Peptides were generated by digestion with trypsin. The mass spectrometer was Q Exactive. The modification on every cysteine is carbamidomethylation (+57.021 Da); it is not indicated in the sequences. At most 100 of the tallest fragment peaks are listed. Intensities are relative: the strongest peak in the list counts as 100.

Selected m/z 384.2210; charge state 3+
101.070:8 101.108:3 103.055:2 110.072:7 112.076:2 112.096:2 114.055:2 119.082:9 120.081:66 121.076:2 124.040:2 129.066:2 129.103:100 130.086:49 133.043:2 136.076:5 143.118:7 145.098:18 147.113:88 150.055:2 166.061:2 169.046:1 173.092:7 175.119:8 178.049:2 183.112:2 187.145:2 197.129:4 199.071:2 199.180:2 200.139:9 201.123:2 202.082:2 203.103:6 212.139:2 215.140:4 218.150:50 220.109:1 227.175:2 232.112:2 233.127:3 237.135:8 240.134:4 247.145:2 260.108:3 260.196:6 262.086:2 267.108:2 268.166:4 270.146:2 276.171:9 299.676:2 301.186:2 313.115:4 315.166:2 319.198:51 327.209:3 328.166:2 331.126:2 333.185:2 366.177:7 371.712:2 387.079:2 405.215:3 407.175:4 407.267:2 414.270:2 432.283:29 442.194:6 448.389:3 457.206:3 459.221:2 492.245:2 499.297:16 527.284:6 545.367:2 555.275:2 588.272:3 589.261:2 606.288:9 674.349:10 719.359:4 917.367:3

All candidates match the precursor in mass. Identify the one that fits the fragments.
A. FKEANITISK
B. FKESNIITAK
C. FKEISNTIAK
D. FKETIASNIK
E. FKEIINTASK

B. Matched ions (b and y): 3 for A, 9 for B, 6 for C, 4 for D and 3 for E.

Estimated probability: 99%
Peaks accounted for: 101.108 (Imm-K), 120.081 (Imm-F), 129.103 (y1-H2O), 130.086 (y1-NH3), 145.098 (TA-CO internal), 147.113 (y1), 173.092 (TA internal), 187.145 (IT-CO internal), 197.129 (IT-H2O internal), 199.180 (II-CO internal), 200.139 (y2-H2O), 201.123 (y2-NH3), 202.082 (SN internal), 215.140 (IT internal), 218.150 (y2), 227.175 (II internal), 276.171 (b2), 301.186 (y3-H2O), 313.115 (ESN-H2O internal), 315.166 (SNI internal), 319.198 (y3), 331.126 (ESN internal), 405.215 (b3), 414.270 (y4-H2O), 432.283 (y4), 459.221 (KESN internal), 492.245 (b4), 545.367 (y5), 589.261 (b5-NH3), 606.288 (b5)